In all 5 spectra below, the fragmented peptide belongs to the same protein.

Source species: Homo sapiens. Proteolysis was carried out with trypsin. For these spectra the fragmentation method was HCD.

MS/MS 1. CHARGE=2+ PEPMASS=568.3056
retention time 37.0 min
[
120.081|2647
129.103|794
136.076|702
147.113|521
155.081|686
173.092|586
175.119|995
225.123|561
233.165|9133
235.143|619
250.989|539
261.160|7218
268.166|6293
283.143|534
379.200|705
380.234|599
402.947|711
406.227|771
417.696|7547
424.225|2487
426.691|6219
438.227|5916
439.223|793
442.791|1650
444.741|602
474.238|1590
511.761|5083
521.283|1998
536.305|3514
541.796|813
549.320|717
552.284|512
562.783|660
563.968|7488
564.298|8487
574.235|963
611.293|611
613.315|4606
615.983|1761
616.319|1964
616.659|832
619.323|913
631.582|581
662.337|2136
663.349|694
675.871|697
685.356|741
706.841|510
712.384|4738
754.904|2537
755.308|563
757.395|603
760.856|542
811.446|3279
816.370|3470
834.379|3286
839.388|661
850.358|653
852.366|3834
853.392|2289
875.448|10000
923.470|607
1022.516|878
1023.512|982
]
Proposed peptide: IFYVYM[Oxidation]KR 0.98
Annotation:
m/z 120.081: F immonium
m/z 136.076: Y immonium
m/z 175.119: y1+
m/z 233.165: a2+
m/z 261.160: b2+
m/z 406.227: y6-CH4SO++
m/z 424.225: b3+
m/z 438.227: y6++
m/z 511.761: y7++
m/z 536.305: precursor-CH4SO++
m/z 549.320: y4-CH4SO+
m/z 613.315: y4+
m/z 712.384: y5+
m/z 811.446: y6-CH4SO+
m/z 875.448: y6+
m/z 1022.516: y7+
m/z 1023.512: y7+ iso1

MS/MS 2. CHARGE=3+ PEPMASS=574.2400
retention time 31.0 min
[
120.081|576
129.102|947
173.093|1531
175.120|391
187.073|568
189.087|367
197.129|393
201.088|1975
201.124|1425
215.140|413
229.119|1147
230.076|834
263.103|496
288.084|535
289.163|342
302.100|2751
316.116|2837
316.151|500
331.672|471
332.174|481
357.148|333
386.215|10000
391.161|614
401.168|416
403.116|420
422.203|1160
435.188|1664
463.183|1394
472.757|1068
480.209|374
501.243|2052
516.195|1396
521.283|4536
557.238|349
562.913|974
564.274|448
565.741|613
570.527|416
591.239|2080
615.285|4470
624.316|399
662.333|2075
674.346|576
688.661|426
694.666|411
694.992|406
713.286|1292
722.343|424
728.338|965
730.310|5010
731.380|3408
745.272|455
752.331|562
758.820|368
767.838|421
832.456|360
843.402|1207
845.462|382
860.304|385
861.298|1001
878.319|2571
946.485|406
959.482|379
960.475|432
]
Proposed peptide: AEDFQGN[Deamidated]DLDNDPNR 0.90 / AEDFQ[Deamidated]GNDLDNDPNR 0.05
The doubt is over which residue is modified.
Annotation, assuming the first:
m/z 120.081: F immonium
m/z 173.093: a2+
m/z 175.120: y1+
m/z 201.088: b2+
m/z 201.124: DL-CO internal
m/z 229.119: DL internal
m/z 230.076: DN internal
m/z 263.103: DF internal
m/z 288.084: GN[Deamidated]D internal
m/z 289.163: y2+
m/z 316.116: b3+
m/z 357.148: y6-NH3++
m/z 386.215: y3+
m/z 391.161: DFQ internal
m/z 401.168: GN[Deamidated]DL internal
m/z 422.203: y7++
m/z 435.188: a4+
m/z 463.183: b4+
m/z 501.243: y4+
m/z 565.741: y10++
m/z 591.239: b5+
m/z 615.285: y5+
m/z 713.286: y6-NH3+
m/z 730.310: y6+
m/z 843.402: y7+
m/z 860.304: b8-H2O+
m/z 861.298: b8-NH3+
m/z 878.319: b8+

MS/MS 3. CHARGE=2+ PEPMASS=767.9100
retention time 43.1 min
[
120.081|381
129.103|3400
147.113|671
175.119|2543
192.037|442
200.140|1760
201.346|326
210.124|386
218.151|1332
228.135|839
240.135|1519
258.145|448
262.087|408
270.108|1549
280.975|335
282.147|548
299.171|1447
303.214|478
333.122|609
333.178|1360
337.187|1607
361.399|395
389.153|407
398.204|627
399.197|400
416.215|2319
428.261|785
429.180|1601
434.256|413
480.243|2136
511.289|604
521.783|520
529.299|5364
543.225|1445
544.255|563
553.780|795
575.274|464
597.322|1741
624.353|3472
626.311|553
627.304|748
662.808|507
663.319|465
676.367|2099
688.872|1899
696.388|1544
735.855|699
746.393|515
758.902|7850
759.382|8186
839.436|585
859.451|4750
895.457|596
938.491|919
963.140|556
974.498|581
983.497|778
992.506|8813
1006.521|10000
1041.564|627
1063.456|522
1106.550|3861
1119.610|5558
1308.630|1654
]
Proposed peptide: ASEKIFYVYMKR 0.99
Annotation:
m/z 120.081: F immonium
m/z 175.119: y1+
m/z 240.135: EK-H2O internal
m/z 258.145: EK internal
m/z 270.108: b3-H2O+
m/z 303.214: y2+
m/z 398.204: b4-H2O+
m/z 416.215: b4+
m/z 434.256: y3+
m/z 511.289: b5-H2O+
m/z 529.299: b5+
m/z 597.322: y4+
m/z 624.353: y9++
m/z 676.367: b6+
m/z 688.872: y10++
m/z 696.388: y5+
m/z 758.902: precursor-H2O++
m/z 839.436: b7+
m/z 859.451: y6+
m/z 1006.521: y7+
m/z 1119.610: y8+

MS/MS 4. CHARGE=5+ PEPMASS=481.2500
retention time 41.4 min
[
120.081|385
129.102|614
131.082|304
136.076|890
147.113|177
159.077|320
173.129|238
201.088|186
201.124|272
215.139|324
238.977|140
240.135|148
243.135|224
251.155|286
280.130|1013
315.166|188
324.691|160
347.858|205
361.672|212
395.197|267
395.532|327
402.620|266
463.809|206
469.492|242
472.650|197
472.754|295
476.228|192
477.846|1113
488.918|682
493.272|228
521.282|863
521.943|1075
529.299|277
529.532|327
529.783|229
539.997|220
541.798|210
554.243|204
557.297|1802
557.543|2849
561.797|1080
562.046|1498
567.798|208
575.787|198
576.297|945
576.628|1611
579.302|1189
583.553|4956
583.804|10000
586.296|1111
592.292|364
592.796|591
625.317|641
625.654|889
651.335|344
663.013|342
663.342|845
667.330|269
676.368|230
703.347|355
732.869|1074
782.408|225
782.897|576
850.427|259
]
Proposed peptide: ASEKIFYVYMKRKYEAM[Oxidation]TK 0.90 / ASEKIFYVYM[Oxidation]KRKYEAMTK 0.10
The doubt is over which residue is modified.
Annotation, assuming the first:
m/z 120.081: F immonium
m/z 129.102: y1-H2O+
m/z 131.082: a2+
m/z 136.076: Y immonium
m/z 147.113: y1+
m/z 159.077: b2+
m/z 395.197: y3+
m/z 477.846: precursor-NH3^5
m/z 488.918: y11+++
m/z 521.943: y12+++
m/z 529.299: b5+
m/z 576.297: y13+++
m/z 576.628: y13+++ iso1
m/z 625.317: y14+++
m/z 625.654: y14+++ iso1
m/z 651.335: y10++
m/z 663.013: y15+++
m/z 676.368: b6+
m/z 732.869: y11++
m/z 782.408: y12++

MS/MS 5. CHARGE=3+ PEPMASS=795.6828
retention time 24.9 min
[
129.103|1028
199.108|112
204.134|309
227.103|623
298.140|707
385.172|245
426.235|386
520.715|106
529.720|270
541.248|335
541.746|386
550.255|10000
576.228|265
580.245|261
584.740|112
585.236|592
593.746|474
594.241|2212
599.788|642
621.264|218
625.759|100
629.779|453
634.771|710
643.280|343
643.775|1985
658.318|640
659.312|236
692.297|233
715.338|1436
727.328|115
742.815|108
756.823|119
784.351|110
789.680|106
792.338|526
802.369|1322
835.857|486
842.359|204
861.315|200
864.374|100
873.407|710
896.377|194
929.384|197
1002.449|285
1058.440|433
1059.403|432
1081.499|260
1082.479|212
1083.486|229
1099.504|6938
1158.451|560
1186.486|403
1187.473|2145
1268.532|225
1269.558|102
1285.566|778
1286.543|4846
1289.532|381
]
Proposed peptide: KPAEEGN[Deamidated]DSEEVPEASGPQNDGK 0.99
Annotation:
m/z 129.103: y1-H2O+
m/z 199.108: PE-CO internal
m/z 204.134: y2+
m/z 227.103: PE internal
m/z 298.140: b6-NH3++
m/z 385.172: PEAS internal
m/z 426.235: b4+
m/z 520.715: b10-H2O++
m/z 529.720: b10++
m/z 541.248: y11-H2O++
m/z 541.746: y11-NH3++
m/z 550.255: y11++
m/z 585.236: b11-H2O++
m/z 594.241: b11++
m/z 599.788: y12++
m/z 634.771: b12-H2O++
m/z 643.775: b12++
m/z 658.318: y6+
m/z 692.297: b13++
m/z 715.338: y7+
m/z 727.328: b7+
m/z 756.823: b14++
m/z 784.351: y8-H2O+
m/z 789.680: precursor-H2O+++
m/z 792.338: b15++
m/z 802.369: y8+
m/z 835.857: b16++
m/z 842.359: b8+
m/z 864.374: b17++
m/z 873.407: y9+
m/z 929.384: b9+
m/z 1002.449: y10+
m/z 1058.440: b10+
m/z 1081.499: y11-H2O+
m/z 1082.479: y11-NH3+
m/z 1083.486: y11-NH3+ iso1
m/z 1099.504: y11+
m/z 1187.473: b11+
m/z 1268.532: b12-H2O+
m/z 1286.543: b12+

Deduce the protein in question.
Protein SSX2 (SSX2, Q16385).

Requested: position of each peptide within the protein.
ASEKIFYVYMKR (42-53), ASEKIFYVYMKRKYEAMTK (42-60), IFYVYMKR (46-53), AEDFQGNDLDNDPNR (76-90), KPAEEGNDSEEVPEASGPQNDGK (115-137).

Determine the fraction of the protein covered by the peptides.
57 of 188 residues; coverage 30%.